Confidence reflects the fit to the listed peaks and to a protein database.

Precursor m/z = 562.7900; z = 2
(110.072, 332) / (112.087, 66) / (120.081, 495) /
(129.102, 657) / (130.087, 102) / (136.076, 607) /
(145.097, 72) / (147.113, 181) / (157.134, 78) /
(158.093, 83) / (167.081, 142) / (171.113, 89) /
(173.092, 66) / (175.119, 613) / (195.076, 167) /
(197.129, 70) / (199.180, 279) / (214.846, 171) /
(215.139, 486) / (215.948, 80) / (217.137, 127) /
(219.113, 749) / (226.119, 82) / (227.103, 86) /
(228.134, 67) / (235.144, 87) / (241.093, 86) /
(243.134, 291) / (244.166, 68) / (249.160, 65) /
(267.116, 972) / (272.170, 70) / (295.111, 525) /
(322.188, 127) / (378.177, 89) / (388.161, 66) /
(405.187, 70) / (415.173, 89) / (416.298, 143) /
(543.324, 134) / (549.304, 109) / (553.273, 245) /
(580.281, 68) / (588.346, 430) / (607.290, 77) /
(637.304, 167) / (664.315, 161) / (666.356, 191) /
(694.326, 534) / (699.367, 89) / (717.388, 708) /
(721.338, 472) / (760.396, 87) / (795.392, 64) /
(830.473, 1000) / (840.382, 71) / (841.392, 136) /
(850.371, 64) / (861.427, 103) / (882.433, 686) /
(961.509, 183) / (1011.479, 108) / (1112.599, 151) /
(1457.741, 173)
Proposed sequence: YMIEGDLKR
Estimated probability: 0.99
PTMs: none
Formula: C49H81N13O15S
Theoretical neutral mass: 1123.5696 Da
Precursor error: -3.7 ppm
Intensity explained: 36%
Protein match: 30S ribosomal protein S13, chloroplastic (LOC100833335, I1GP27)
Protein's organism: Brachypodium distachyon
Peaks accounted for:
(110.072, 332) ? / (112.087, 66) imm. R-17 / (120.081, 495) ? /
(129.102, 657) ? / (130.087, 102) ? / (136.076, 607) imm. Y /
(145.097, 72) ? / (147.113, 181) ? / (157.134, 78) ? /
(158.093, 83) y1-17 / (167.081, 142) ? / (171.113, 89) ? /
(173.092, 66) ? / (175.119, 613) y1 / (195.076, 167) ? /
(197.129, 70) ? / (199.180, 279) ? / (214.846, 171) ? /
(215.139, 486) ? / (215.948, 80) ? / (217.137, 127) ? /
(219.113, 749) ? / (226.119, 82) ? / (227.103, 86) ? /
(228.134, 67) ? / (235.144, 87) ? / (241.093, 86) ? /
(243.134, 291) ? / (244.166, 68) ? / (249.160, 65) ? /
(267.116, 972) a2 / (272.170, 70) ? / (295.111, 525) b2 /
(322.188, 127) ? / (378.177, 89) ? / (388.161, 66) ? /
(405.187, 70) ? / (415.173, 89) ? / (416.298, 143) y3 /
(543.324, 134) ? / (549.304, 109) ? / (553.273, 245) ? /
(580.281, 68) ? / (588.346, 430) y5 / (607.290, 77) ? /
(637.304, 167) ? / (664.315, 161) ? / (666.356, 191) ? /
(694.326, 534) ? / (699.367, 89) ? / (717.388, 708) y6 /
(721.338, 472) ? / (760.396, 87) ? / (795.392, 64) ? /
(830.473, 1000) y7 / (840.382, 71) ? / (841.392, 136) ? /
(850.371, 64) ? / (861.427, 103) ? / (882.433, 686) ? /
(961.509, 183) y8 / (1011.479, 108) ? / (1112.599, 151) ? /
(1457.741, 173) ?

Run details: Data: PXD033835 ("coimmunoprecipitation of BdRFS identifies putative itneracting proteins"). The sample is from Brachypodium distachyon. Sample conditions: material: leaf; health: healthy; extract: co-immunoprecipitation eluate, in-gel trypsin digest. Protease: trypsin. Tandem mass spectra were obtained on Q Exactive HF. These are deconvoluted peaks, so an ion of higher charge, the precursor included, can appear at its 1+ m/z.